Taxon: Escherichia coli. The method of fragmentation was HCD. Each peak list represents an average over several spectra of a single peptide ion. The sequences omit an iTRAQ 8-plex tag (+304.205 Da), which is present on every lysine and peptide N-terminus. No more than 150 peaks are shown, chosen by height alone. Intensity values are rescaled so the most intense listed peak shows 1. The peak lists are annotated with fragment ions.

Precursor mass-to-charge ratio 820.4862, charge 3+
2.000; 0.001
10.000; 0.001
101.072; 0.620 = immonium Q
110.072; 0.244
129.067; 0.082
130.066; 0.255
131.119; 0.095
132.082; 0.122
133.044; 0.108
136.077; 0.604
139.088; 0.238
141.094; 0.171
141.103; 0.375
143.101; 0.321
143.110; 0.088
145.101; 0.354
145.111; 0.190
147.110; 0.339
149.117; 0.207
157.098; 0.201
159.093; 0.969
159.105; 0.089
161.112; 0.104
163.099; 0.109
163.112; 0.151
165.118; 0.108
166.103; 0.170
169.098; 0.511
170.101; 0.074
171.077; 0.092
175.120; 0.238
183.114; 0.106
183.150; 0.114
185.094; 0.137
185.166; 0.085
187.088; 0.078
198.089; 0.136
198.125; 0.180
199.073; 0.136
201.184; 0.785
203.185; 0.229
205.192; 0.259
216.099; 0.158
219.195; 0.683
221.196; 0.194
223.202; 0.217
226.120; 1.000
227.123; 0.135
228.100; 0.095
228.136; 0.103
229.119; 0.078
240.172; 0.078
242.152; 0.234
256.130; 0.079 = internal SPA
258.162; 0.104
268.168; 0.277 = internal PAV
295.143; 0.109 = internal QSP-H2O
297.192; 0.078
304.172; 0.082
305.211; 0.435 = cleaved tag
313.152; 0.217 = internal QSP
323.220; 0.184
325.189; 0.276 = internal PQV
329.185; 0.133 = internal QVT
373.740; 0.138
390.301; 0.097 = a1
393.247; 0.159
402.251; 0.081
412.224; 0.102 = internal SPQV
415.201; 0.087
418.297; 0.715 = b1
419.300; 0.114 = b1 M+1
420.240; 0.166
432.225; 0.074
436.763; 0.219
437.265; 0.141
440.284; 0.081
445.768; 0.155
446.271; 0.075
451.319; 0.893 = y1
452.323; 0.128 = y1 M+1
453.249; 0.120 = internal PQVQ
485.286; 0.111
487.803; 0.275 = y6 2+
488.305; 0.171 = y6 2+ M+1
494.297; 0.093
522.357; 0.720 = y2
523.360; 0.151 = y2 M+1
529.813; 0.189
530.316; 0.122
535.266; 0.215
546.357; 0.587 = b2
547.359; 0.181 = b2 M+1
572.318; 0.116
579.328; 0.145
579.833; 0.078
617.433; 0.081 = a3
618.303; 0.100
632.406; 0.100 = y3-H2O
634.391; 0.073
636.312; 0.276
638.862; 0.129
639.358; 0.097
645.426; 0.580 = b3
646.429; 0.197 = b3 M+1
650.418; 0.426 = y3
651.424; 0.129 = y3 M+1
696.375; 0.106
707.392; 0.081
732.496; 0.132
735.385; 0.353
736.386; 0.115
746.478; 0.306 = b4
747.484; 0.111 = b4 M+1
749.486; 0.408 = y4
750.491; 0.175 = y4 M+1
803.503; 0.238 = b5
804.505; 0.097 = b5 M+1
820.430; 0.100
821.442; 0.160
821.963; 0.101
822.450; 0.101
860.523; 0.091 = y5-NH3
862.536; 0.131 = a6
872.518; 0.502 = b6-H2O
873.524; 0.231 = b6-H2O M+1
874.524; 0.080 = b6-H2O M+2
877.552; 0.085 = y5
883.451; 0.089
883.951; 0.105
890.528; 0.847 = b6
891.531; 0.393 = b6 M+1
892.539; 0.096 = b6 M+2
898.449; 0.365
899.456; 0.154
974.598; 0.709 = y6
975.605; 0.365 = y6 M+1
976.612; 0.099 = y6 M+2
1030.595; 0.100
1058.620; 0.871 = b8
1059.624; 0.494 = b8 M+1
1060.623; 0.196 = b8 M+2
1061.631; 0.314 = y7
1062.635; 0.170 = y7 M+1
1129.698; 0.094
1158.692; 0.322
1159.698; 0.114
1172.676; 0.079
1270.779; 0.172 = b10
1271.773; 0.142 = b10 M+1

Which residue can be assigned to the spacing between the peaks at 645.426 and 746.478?
Taking the difference yields 101.052, in agreement with threonine (T), residue mass 101.048.

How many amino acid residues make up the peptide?
18 residues in total.

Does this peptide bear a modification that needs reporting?
None.

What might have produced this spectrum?
IQVTGSPAVLQSPQVQAK [0.99]

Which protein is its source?
High frequency lysogenization protein HflD (hflD, P25746), residues 149 to 166.

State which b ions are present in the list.
b1, b2, b3, b4, b5, b6, b8 and b10.